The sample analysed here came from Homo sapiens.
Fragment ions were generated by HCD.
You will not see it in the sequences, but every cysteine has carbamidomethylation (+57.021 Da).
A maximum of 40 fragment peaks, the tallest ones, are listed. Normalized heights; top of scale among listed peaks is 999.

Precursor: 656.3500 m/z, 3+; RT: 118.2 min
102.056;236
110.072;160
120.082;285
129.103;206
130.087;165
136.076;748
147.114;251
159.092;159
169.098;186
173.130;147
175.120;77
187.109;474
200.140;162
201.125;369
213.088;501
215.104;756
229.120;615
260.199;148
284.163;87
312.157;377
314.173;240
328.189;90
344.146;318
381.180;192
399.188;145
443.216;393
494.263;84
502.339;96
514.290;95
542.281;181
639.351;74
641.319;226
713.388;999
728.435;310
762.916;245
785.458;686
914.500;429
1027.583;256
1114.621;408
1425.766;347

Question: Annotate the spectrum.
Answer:
* 502.339 = y5
* 728.435 = y7 +PE
* 785.458 = y8 +G
* 914.500 = y9 +E
* 1027.583 = y10 +L
* 514.290 = y10(2+)
* 1114.621 = y11 +S
* 1425.766 = y14 +PDV
* 713.388 = y14(2+)
* 762.916 = y15(2+) +V
* 215.104 = b2 +VD
* 314.173 = b3 +V
* 443.216 = b4 +E
* 542.281 = b5 +V
* 187.109 = a2
* 173.130 = int. SL-CO
* 201.125 = int. SL
* 213.088 = int. PD
* 229.120 = int. VE
* 312.157 = int. VPD
* 328.189 = int. VEV
* 344.146 = int. DVE
* 399.188 = int. PDVS
* 641.319 = int. PDVSLE
* 102.056 = imm(E)

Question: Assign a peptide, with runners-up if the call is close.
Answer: VDVEVPDVSLEGPEGKLKG
Confidence: confident

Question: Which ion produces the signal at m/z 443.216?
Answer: The ion at m/z 443.216 is b4, corresponding to the first 4 residues (VDVE), charge 1+.